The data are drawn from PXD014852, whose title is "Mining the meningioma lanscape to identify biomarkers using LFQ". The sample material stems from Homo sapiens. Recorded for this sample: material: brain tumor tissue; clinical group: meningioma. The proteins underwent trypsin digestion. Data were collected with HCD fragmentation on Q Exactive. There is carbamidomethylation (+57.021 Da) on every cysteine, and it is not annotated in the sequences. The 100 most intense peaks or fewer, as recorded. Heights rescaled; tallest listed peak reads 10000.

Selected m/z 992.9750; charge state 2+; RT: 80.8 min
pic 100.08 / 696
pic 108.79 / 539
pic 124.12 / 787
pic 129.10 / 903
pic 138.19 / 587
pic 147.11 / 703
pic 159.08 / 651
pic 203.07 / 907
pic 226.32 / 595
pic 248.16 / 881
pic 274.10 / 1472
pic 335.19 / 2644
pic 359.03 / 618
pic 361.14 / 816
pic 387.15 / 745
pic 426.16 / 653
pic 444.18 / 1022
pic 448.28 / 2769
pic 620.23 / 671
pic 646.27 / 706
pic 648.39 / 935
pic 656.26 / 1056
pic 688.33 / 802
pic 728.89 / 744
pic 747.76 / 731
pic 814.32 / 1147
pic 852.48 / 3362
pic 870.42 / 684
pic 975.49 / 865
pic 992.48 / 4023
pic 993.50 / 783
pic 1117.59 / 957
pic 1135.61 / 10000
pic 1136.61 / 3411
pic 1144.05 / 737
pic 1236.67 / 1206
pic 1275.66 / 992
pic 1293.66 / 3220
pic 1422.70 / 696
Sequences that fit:
- SADSTTEGTPADGFTVLSTK, very high
Mods: none
Chemical formula: C83H133N21O35
Theoretical neutral mass: 1983.9273 Da
Mass error: +4.1 ppm
Explained intensity: 67%
Cleavages seen: 13 of 19
From protein: Core histone macro-H2A.1 (MACROH2A1, O75367)
Organism: Homo sapiens
Identified fragments:
147.11  y1
248.16  y2
335.19  y3
448.28  y4
648.39  y6
852.48  y8
1135.61  y11
1236.67  y12
1293.66  y13
1422.70  y14
159.08  b2
274.10  b3
361.14  b4
129.10  y1-H2O
1117.59  y11-H2O
1275.66  y13-H2O
444.18  b5-H2O
203.07  DS internal
1136.61  y11+i